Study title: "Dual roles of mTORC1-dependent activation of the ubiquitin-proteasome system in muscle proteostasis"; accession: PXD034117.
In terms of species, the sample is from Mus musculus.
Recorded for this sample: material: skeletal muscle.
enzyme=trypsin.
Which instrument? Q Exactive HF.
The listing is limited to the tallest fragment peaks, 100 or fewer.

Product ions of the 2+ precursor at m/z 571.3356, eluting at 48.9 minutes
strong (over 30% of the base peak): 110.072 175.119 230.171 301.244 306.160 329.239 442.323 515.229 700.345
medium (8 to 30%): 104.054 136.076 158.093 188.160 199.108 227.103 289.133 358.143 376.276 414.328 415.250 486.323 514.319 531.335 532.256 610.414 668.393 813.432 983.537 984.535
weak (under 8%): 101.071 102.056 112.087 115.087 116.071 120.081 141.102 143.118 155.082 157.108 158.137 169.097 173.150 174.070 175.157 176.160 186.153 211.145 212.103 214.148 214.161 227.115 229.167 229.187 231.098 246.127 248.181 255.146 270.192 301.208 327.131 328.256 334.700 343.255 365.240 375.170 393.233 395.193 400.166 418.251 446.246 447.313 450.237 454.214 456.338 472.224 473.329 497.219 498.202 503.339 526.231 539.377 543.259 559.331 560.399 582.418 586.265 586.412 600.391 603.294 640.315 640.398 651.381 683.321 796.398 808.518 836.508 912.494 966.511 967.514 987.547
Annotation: {"175.119": "y1", "306.160": "y2", "532.256": "y4", "603.294": "y5", "700.345": "y6", "813.432": "y7", "329.239": "b1", "442.323": "b2", "539.377": "b3", "610.414": "b4", "836.508": "b6", "157.108": "y1-H2O", "158.093": "y1-NH3", "289.133": "y2-NH3", "515.229": "y4-NH3", "586.265": "y5-NH3", "683.321": "y6-NH3", "796.398": "y7-NH3", "301.244": "a1", "414.328": "a2", "582.418": "a4", "808.518": "a6", "141.102": "int PA-CO", "169.097": "int PA", "199.108": "int PE-CO", "211.145": "int IP", "227.103": "int PE", "358.143": "int PEM", "395.193": "int PAPE", "526.231": "int PAPEM", "102.056": "Imm-E", "104.054": "Imm-M", "112.087": "Imm-R-NH3", "230.171": "tag ion"}
Putative peptide: (tmt)-VIPAPEMR
Est. probability: 0.99
Mods: a TMT 6/10/11-plex tag on the N-terminus; Elemental formula: C48[13C]4H89N12[15N]O13S; Monoisotopic mass: 1140.6528 Da; Matched intensity: 61%; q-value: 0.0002; Source protein: Insulin-like growth factor-binding protein 5 (Igfbp5, Q07079); Protein positions: 176-183; Organism: Mus musculus; Measured neutral mass: 1140.657 Da; Residues whose order the peaks leave open: P5-E6